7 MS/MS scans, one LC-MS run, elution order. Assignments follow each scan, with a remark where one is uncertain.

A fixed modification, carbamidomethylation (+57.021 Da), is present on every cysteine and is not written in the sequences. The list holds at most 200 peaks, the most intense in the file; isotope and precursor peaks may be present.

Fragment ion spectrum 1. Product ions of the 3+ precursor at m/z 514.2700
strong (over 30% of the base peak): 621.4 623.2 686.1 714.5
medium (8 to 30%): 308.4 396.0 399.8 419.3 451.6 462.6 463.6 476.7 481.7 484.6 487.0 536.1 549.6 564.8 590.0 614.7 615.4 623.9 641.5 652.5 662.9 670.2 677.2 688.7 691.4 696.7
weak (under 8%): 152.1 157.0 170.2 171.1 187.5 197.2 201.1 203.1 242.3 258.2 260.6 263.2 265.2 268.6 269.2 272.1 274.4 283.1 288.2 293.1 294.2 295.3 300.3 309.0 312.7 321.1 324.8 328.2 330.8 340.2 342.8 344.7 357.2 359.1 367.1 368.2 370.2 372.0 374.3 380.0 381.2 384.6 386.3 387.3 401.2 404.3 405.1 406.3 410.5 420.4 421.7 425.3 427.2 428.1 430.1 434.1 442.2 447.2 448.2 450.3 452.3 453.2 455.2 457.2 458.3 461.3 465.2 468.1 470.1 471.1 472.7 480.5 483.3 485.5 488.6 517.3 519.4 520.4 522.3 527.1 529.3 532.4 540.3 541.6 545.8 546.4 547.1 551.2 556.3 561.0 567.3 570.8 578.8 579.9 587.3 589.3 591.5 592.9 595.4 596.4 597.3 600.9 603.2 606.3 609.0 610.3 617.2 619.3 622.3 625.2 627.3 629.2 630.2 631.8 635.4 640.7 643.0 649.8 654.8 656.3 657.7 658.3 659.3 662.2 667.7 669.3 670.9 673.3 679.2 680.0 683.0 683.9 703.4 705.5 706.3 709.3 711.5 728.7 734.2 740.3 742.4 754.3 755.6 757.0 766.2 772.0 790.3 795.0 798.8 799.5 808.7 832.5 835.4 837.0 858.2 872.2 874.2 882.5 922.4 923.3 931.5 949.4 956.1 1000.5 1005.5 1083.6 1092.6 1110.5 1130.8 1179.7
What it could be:
#1 IGEIKEETTS[Formyl]HLR (probable)
Matched peaks:
ion	m/z
b2	171.1
y2	288.2
y3	425.3
y12+++	476.7
y4	540.3
y9++	564.8
y10++	621.4
y5-H2O	623.2
y5	641.5
b6	670.2
y11++	686.1
y12++	714.5
y6	742.4
b7	799.5
y8	1000.5

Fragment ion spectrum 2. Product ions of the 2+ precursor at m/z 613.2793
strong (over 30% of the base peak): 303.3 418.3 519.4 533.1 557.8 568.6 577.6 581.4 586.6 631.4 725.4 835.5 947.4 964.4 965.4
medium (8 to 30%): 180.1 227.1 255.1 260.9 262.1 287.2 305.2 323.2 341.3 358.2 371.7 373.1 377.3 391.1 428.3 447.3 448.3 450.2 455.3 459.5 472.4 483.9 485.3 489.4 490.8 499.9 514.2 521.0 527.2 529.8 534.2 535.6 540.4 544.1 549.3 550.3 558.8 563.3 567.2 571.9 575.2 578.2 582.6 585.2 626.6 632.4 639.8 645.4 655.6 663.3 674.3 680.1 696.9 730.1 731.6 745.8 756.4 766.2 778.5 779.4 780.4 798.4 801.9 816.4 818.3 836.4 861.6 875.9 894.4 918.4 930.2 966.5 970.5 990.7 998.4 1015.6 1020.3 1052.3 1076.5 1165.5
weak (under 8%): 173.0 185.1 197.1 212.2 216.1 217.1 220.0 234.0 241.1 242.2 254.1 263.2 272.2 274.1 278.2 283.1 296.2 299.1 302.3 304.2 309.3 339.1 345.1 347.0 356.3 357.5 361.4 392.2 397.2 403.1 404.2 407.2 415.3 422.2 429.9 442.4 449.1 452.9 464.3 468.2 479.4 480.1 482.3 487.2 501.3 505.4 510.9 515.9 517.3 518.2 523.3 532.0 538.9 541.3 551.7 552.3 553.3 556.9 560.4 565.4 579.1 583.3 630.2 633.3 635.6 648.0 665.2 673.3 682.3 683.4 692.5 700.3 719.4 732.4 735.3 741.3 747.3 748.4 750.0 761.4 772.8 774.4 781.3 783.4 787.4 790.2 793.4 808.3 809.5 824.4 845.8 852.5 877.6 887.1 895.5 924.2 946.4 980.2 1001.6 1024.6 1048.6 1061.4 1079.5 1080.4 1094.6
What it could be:
#1 CTEGFNVDK[Formyl]K (favoured)
#2 CTEGFNVDKK[Formyl] (outside chance)
Matched peaks for the leading candidate:
ion	m/z
y2	303.3
b3	391.1
y3	418.3
b4	448.3
y4	517.3
y9++	533.1
y5	631.4
y5 13C	632.4
y6-NH3	761.4
y6	778.5
b7	808.3
y7	835.5
y7 13C	836.4
y8	964.4
b9	1079.5
b9 13C	1080.4

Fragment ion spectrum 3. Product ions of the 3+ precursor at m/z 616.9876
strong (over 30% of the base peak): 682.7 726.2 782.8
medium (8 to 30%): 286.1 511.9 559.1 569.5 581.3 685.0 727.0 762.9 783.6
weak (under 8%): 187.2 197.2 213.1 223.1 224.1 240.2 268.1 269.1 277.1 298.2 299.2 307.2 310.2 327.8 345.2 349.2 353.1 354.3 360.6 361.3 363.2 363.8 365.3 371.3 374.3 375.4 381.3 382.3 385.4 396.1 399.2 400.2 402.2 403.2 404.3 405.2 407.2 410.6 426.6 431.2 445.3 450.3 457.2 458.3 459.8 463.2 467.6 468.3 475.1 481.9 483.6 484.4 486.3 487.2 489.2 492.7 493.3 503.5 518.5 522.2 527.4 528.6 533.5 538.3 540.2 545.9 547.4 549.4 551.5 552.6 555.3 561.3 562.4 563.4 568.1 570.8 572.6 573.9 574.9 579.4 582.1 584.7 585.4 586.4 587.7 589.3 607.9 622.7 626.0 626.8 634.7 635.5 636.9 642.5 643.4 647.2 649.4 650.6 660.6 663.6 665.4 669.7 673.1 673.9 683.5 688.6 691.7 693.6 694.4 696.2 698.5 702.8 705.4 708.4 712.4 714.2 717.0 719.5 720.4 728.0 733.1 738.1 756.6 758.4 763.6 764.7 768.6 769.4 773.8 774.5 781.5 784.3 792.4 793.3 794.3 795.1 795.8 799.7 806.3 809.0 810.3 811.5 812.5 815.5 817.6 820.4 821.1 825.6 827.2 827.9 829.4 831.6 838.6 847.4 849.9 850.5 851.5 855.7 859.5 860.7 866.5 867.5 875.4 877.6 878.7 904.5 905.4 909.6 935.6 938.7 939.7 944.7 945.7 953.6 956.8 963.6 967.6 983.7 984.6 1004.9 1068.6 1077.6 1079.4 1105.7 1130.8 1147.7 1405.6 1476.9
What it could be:
#1 [Formyl]-EQLSLLDRFTEDAKR (favoured)
Matched peaks:
ion	m/z
b2-H2O	268.1
b2	286.1
y3	374.3
y3 13C	375.4
b3	399.2
b3 13C	400.2
b4-H2O	468.3
b4	486.3
b4 13C	487.2
y4	489.2
y8++	511.9
y13+++	522.2
y9++	569.5
b5-H2O	581.3
b5-H2O 13C	582.1
y10++	626.0
y11++	682.7
b6-H2O	694.4
b6	712.4
y12-H2O++	717.0
y6	719.5
y6 13C	720.4
y12++	726.2
y13++	782.8
y7	866.5

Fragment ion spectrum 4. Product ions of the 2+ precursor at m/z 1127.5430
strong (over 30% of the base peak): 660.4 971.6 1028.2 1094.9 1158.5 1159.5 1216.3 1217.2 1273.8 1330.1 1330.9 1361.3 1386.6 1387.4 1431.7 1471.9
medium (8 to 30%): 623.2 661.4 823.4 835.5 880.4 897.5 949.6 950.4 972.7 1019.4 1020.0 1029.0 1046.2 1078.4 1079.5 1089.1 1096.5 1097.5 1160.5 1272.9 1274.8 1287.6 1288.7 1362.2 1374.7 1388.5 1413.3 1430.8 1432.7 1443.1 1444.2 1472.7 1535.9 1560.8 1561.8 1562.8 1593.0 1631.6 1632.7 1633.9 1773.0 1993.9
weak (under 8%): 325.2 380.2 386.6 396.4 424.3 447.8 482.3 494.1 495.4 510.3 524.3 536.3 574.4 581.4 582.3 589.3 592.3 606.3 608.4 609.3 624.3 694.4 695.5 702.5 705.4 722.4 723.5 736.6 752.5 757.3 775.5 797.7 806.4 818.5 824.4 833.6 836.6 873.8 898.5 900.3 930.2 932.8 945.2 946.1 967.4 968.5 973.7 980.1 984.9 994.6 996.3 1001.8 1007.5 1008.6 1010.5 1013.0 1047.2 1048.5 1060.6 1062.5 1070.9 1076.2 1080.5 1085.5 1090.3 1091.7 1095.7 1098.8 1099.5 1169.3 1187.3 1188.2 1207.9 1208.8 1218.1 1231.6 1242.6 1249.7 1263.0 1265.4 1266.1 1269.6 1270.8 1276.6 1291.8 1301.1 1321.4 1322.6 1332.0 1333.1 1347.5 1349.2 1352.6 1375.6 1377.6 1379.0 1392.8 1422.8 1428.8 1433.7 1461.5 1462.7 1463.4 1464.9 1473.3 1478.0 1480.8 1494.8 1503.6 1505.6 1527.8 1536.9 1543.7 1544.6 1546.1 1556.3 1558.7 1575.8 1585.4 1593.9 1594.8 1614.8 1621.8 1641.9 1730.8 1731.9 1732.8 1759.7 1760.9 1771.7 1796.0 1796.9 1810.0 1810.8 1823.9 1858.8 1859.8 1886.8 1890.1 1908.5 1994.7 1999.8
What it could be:
#1 AQPVQVAEGSEPD[Dehydrated]GFWEALGGK (favoured)
#2 AQPVQVAEGSEPDGFWE[Dehydrated]ALGGK (outside chance)
Matched peaks for the leading candidate:
ion	m/z
b5	524.3
y6	574.4
b6-NH3	606.3
b7	694.4
b8-NH3	806.4
b8	823.4
b8 13C	824.4
b9	880.4
b10-H2O	949.6
y20++	1028.2
b11	1096.5
b11 13C	1097.5
y11	1158.5
y11 13C	1159.5
y12	1287.6
y12 13C	1288.7
y13	1374.7
y13 13C	1375.6
y14	1431.7
y14 13C	1432.7
b15	1494.8
y15-NH3	1543.7
y15-NH3 13C	1544.6
y15	1560.8
y15 13C	1561.8
y16-NH3	1614.8
y17	1730.8
y17 13C	1731.9
y18	1858.8
y18 13C	1859.8
b19	1993.9
b19 13C	1994.7

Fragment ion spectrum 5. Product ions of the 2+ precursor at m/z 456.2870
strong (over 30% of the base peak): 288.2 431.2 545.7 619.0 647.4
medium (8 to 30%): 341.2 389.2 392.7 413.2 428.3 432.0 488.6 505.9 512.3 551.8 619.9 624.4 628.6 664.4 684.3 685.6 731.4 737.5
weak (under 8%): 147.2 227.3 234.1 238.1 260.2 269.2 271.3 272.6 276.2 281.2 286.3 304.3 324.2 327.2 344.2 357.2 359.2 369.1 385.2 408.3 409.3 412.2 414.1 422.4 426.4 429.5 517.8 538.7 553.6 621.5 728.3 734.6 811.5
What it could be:
#1 [Formyl]-VVGGLVALR (uncertain)
Matched peaks:
ion	m/z
b2	227.3
y2-NH3	271.3
y5++	286.3
y2	288.2
b4	341.2
y3	359.2
b7	624.4
y6	628.6
y7	685.6
b8	737.5

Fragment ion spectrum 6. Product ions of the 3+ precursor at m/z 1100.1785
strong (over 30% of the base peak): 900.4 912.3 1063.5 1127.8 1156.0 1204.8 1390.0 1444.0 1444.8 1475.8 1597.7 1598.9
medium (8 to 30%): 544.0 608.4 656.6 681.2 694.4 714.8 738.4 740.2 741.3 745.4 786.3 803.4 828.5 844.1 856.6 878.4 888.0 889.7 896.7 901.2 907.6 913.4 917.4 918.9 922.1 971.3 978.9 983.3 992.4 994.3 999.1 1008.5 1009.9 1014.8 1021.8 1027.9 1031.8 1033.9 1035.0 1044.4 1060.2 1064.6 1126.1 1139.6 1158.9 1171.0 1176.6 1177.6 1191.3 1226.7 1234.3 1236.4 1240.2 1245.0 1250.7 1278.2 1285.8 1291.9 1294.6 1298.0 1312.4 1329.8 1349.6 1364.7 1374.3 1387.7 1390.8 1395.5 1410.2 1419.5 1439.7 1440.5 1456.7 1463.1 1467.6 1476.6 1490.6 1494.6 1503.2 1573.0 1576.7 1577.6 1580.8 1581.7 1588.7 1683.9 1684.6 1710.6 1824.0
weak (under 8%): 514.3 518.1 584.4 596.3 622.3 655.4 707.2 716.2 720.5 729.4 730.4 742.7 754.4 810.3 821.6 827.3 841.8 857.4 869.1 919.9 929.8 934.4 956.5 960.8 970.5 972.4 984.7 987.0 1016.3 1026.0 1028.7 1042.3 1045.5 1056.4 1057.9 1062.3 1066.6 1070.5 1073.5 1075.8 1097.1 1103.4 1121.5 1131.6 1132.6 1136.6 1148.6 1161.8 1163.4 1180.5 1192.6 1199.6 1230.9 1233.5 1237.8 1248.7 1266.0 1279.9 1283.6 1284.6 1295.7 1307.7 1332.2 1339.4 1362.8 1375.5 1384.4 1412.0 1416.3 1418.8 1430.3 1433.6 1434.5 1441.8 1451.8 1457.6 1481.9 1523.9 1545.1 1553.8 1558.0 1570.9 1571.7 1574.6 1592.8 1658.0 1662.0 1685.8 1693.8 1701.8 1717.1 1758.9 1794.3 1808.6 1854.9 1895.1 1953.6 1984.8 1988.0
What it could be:
#1 SLGPNSCSANGPGLYLIH[Oxidation]GPNLYCYSDVEK (favoured)
Matched peaks:
ion	m/z
b7	716.2
b15++	738.4
b8	803.4
y7	900.4
y7 13C	901.2
y15++	912.3
y16++	994.3
y8	1063.5
y8 13C	1064.6
y19++	1127.8
y20++	1156.0
y9	1176.6
b13	1199.6
y22++	1248.7
b14-H2O	1294.6
y11	1387.7
b15	1475.8
b15 13C	1476.6
b29++	1576.7
b16	1588.7
y13	1597.7
y13 13C	1598.9
b17	1701.8
y15	1824.0
b18	1854.9

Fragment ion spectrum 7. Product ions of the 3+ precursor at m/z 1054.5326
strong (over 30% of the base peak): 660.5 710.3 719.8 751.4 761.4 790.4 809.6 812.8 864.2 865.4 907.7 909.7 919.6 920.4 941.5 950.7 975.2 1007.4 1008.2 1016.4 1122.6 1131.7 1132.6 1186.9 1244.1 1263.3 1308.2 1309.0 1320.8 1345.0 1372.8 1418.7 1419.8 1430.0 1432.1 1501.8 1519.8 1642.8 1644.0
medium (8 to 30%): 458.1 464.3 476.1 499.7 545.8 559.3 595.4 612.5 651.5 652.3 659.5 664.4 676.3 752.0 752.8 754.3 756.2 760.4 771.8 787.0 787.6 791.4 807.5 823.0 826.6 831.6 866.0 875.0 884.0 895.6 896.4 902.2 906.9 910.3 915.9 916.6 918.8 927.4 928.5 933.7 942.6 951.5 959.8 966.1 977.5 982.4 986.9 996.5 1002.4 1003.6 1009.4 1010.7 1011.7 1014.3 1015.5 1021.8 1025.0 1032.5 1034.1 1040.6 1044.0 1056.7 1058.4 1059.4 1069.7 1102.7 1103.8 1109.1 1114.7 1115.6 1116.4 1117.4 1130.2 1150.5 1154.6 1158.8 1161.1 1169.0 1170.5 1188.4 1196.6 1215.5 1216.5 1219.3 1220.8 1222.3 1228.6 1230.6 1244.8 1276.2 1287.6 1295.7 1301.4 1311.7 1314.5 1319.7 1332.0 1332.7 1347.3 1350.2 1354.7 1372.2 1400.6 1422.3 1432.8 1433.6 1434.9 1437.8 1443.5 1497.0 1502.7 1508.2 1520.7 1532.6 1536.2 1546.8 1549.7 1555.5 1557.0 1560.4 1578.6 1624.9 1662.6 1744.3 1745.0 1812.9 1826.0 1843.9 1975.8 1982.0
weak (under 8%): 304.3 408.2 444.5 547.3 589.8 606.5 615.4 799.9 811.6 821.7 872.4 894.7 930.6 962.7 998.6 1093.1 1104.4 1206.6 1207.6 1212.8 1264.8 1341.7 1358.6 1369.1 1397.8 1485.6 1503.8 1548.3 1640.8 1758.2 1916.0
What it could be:
#1 [Formyl]-SILQM[Oxidation]SLDHHIVTPLTSLVIENEAGDER (uncertain)
#2 SILQM[Oxidation]S[Formyl]LDHHIVTPLTSLVIENEAGDER (outside chance)
#3 S[Formyl]ILQM[Oxidation]SLDHHIVTPLTSLVIENEAGDER (outside chance)
Matched peaks for the leading candidate:
ion	m/z
y2	304.3
y5	547.3
b11++	660.5
y6	676.3
b12++	710.3
y7	790.4
y7 13C	791.4
b15++	865.4
y16++	872.4
y8	919.6
y8 13C	920.4
b17-H2O++	950.7
b17++	959.8
b18++	1016.4
y9	1032.5
b9	1069.7
b20++	1122.6
y10	1131.7
y10 13C	1132.6
b21++	1186.9
b10	1206.6
b22++	1244.1
y11	1244.8
b23++	1308.2
b11	1319.7
b25++	1372.2
b12	1418.7
b12 13C	1419.8
b26++	1430.0
y13	1432.8
y13 13C	1433.6
b13-H2O	1501.8
b13-H2O 13C	1502.7
b13	1519.8
b13 13C	1520.7
y15	1642.8
y15 13C	1644.0

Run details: Sample source (organism): Homo sapiens. Plasma immunodepleted of 14 abundant proteins (MARS-14), acetone precipitated, S-Trap trypsin digestion; nanoLC (125 min gradient, C18) on Orbitrap Elite, label-free quantification with MaxQuant. Sample details: material: blood plasma, immunodepleted of 14 abundant proteins. The enzyme used for digestion was trypsin. Peptides were fragmented with CID and the spectra were recorded on LTQ Orbitrap Elite. Fragments were measured at unit resolution, so match them within 0.5 m/z.